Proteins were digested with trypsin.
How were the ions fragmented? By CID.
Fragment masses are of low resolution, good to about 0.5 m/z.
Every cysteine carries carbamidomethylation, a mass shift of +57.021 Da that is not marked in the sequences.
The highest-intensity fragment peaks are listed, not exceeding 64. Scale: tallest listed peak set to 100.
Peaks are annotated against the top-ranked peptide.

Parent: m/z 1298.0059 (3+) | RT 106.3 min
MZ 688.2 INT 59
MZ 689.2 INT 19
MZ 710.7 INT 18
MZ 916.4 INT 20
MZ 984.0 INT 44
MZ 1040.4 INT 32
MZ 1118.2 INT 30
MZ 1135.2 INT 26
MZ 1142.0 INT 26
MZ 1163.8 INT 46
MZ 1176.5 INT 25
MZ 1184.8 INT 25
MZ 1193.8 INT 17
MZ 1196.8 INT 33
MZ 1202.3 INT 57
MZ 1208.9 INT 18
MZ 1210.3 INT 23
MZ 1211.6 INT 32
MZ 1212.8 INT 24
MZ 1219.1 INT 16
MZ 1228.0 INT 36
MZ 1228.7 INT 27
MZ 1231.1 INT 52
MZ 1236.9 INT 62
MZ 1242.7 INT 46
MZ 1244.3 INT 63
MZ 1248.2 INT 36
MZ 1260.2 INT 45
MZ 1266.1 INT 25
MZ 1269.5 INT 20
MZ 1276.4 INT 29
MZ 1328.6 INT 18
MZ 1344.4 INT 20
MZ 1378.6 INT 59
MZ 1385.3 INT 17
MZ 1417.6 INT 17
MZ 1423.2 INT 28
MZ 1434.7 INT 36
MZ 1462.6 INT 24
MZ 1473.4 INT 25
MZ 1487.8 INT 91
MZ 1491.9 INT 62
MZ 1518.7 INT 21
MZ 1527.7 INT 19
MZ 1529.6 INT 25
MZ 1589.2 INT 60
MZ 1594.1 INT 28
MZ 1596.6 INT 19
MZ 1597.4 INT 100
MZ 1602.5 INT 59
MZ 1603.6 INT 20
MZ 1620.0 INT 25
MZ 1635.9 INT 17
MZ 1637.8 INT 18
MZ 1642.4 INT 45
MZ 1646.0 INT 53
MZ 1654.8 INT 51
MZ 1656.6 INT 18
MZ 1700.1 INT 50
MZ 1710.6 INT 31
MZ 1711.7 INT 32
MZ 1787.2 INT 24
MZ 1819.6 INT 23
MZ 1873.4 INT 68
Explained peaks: y_6 (688.2), y_8 (916.4), y_23^2+ (1260.2), y_25^2+ (1385.3), y_26^2+ (1434.7), y_29^2+ (1597.4), y_30^2+ (1654.8), b_15 (1529.6), b_35^2+ (1873.4), b_30-H2O^2+ (1594.1), y_24^2+ or y_12-NH3 (1328.6), y_6 isotope (689.2)
Likeliest peptide: SLGNVIDPLDVIHGVSLQGLYDQLLNSN(deam)LDPSEVEK (30%); or SLGNVIDPLDVIHGVSLQGLYDQ(deam)LLNSNLDPSEVEK (20%); or SLGNVIDPLDVIHGVSLQ(deam)GLYDQLLNSNLDPSEVEK (20%); or SLGNVIDPLDVIHGVSLQGLYDQLLN(deam)SNLDPSEVEK (15%)
Localization is not certain.
Observed mass: 3890.996 Da